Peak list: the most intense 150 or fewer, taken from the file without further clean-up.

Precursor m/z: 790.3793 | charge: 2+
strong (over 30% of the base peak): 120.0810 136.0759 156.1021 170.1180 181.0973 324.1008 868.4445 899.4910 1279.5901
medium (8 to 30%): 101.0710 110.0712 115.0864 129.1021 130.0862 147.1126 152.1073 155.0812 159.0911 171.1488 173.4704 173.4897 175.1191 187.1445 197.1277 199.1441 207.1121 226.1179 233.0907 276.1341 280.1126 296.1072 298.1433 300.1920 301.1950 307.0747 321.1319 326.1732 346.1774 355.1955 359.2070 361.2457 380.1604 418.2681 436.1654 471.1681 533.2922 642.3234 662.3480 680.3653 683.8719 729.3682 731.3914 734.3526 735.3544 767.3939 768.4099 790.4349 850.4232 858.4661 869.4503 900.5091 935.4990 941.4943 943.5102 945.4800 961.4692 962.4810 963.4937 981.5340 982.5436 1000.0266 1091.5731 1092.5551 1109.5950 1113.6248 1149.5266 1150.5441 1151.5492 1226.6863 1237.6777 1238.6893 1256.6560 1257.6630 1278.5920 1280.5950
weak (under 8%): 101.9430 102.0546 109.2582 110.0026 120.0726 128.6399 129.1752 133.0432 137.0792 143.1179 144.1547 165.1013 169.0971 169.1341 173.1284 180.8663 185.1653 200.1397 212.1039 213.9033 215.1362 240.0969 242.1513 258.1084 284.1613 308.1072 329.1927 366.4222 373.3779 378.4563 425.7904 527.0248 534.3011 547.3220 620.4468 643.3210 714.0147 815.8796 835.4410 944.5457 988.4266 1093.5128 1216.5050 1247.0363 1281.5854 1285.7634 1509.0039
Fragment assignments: imm. Q 101.0710, imm. F 120.0810, y1-H2O 129.1021, y1-NH3 130.0862, imm. C(cam) 133.0432, imm. Y 136.0759, imm. Y M+1 137.0792, y1 147.1126, a2 296.1072, b2 324.1008, y2 361.2457, y3 418.2681, internal C[+57.0215]FQ 436.1654, b3 471.1681, y4 533.2922, y5-H2O 662.3480, y5 680.3653, y6 767.3939, y7-H2O 850.4232, y7 868.4445, y7 M+1 869.4503, y8 981.5340, y8 M+1 982.5436, y9-H2O 1091.5731, y9-NH3 1092.5551, y9 1109.5950, y10 1256.6560, y10 M+1 1257.6630
Hits:
- YC[+57.0215]FQITSFDGK[+86.0368]K (0.90)
Mods: carbamidomethylation on C2 and hydroxyisobutyrylation on K11
Monoisotopic mass: 1578.7388 Da
Mass error: +3.3 ppm
Explained intensity: 35%
From protein: DCC-interacting protein 13-alpha (Appl1, Q8K3H0)
Organism: Mus musculus
Observed mass: 1578.744 Da

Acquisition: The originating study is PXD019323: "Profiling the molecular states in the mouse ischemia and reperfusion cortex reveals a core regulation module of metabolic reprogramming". The sample was prepared from Mus musculus. Proteins were digested with trypsin. Tandem mass spectra were obtained on Q Exactive Plus by means of HCD fragmentation.